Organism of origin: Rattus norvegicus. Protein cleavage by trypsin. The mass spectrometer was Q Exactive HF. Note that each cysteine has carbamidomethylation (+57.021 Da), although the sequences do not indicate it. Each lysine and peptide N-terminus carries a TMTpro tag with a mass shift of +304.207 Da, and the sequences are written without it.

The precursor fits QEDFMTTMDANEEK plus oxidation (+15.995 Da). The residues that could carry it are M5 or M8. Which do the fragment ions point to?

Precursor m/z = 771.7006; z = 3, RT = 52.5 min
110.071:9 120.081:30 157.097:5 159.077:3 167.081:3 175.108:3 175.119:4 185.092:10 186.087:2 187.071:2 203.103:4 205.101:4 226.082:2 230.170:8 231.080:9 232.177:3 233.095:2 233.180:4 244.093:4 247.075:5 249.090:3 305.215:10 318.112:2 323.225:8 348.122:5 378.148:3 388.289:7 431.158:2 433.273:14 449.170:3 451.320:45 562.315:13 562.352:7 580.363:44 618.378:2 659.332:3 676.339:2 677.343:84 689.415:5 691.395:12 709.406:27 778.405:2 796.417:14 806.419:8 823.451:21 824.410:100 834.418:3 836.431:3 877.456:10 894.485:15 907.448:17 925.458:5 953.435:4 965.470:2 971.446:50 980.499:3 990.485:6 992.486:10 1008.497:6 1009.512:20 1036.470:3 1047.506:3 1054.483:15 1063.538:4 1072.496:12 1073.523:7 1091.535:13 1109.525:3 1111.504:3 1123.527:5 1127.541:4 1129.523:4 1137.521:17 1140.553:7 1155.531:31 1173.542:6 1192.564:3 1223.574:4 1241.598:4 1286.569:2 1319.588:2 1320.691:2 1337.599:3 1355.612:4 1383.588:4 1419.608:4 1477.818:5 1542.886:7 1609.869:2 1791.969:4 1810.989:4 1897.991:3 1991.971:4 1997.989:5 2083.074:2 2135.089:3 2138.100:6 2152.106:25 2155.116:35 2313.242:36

M5 bears the modification, and the peptide is QEDFM(+15.99)TTMDANEEK. Checked against b5+ at 971.446, b6+ at 1072.496 and y7+ at 1140.553: M5 fits, no fit for M8.

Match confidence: confident, 99%
What each peak is:
120.081 → imm(F)
159.077 → internal DA-CO
175.108 → internal TT-CO
185.092 → internal TT-H2O
186.087 → internal AN
187.071 → internal DA
203.103 → internal TT
205.101 → internal TM-CO
226.082 → internal NE-H2O
231.080 → internal M(+15.99)T-H2O
233.095 → internal TM
244.093 → internal NE
247.075 → internal MD
249.090 → internal M(+15.99)T
305.215 → whole tag
318.112 → internal MDA
348.122 → internal TMD
433.273 → b1+
449.170 → internal TTMD
451.320 → y1+
562.315 → b2+
562.352 → y2-H2O+
580.363 → y2+
659.332 → b3-H2O+
677.343 → b3+
691.395 → y3-H2O+
709.406 → y3+
796.417 → a4+
806.419 → y4-NH3+
823.451 → y4+
824.410 → b4+
877.456 → y5-NH3+
894.485 → y5+
907.448 → b5-CH4SO+
953.435 → b5-H2O+
971.446 → b5+
992.486 → y6-NH3+
1008.497 → b6-CH4SO+
1009.512 → y6+
1054.483 → b6-H2O+
1072.496 → b6+
1123.527 → y7-NH3+
1140.553 → y7+
1155.531 → b7-H2O+
1173.542 → b7+
1241.598 → y8+
1286.569 → b8-H2O+
1355.612 → b9-CH4SO+
1419.608 → b9+